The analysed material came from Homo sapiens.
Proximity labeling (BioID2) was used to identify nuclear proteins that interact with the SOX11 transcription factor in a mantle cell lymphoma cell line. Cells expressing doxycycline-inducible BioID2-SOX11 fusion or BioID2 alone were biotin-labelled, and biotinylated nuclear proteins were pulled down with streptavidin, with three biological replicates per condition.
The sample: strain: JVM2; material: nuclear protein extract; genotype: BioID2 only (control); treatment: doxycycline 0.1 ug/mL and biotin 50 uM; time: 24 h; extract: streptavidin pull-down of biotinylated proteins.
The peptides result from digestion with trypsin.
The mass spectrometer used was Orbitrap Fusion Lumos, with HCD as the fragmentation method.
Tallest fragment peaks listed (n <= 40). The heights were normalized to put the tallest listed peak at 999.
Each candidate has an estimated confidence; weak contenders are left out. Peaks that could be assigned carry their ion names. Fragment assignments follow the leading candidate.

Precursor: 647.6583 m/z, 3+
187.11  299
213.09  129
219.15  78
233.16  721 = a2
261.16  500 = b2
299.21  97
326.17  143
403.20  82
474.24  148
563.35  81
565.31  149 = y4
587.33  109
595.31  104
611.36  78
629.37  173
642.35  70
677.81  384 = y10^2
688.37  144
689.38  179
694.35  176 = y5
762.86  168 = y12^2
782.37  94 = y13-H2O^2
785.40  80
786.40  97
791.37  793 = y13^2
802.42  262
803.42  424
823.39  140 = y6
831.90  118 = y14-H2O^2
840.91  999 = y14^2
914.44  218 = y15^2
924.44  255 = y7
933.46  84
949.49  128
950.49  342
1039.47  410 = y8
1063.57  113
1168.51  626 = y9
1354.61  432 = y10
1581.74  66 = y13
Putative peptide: IFVGGIK[Carboxymethyl]EDTEEYNLR [likely, 75%]; or something unlisted [long shot, 25%]